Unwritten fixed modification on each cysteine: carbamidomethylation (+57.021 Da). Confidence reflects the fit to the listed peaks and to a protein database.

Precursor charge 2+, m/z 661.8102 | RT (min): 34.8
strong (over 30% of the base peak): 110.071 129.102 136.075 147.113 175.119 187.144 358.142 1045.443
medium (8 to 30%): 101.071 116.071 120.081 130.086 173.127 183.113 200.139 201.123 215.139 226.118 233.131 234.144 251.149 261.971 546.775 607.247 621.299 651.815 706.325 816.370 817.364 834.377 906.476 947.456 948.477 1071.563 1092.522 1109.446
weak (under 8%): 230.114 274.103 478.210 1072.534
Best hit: EVM(ox)IQVEEDSK
Match confidence: 0.99
Theoretical neutral mass: 1321.6071 Da
Precursor mass error: -1.0 ppm
Cleavages seen: 7 of 10
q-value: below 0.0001
Residues the ladder does not order: E1-M3, E8-D9
Assignments: y1-H2O 129.102 | b3-H2O 358.142 | y1 147.113 | immonium Q 101.071 | a2 201.123 | y6 706.325 | y2 234.144 | y8 947.456 | y7 834.377 | y7-NH3 817.364 | y5 607.247 | y1-NH3 130.086 | y7-H2O 816.370 | y4 478.210

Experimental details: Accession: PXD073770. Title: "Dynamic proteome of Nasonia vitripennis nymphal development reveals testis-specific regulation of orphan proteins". Origin (species): Nasonia vitripennis. The digestion used trypsin. Recorded on Q Exactive HF.